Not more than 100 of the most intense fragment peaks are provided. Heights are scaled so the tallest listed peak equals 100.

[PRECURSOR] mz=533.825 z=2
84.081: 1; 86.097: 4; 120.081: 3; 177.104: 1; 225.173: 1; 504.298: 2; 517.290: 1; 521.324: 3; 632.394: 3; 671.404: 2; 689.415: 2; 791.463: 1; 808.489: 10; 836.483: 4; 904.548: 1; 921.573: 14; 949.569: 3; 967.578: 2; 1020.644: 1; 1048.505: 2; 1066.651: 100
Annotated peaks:
mz,ion
504.298,b4
632.394,b5
689.415,b6
836.483,b7
949.569,b8
671.404,b6-H2O
808.489,a7
921.573,a8
1066.651,prec
84.081,Imm-K-NH3
86.097,Imm-L/I
120.081,Imm-F
Proposed sequence: RLFSKGFLV
Match confidence: 90%
Molecular formula: C52H83N13O11
Monoisotopic mass: 1065.6335 Da
Backbone bonds with an ion: 5 of 8
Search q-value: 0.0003
Source protein: Gem-associated protein 4 (GEMIN4, P57678)
Organism: Homo sapiens
Precursor neutral mass: 1065.635 Da
Residues whose order the peaks leave open: R1-S4

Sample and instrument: Sample from Homo sapiens. Keep in mind that nobody digested this sample with a protease before measuring it. Run on Orbitrap Fusion.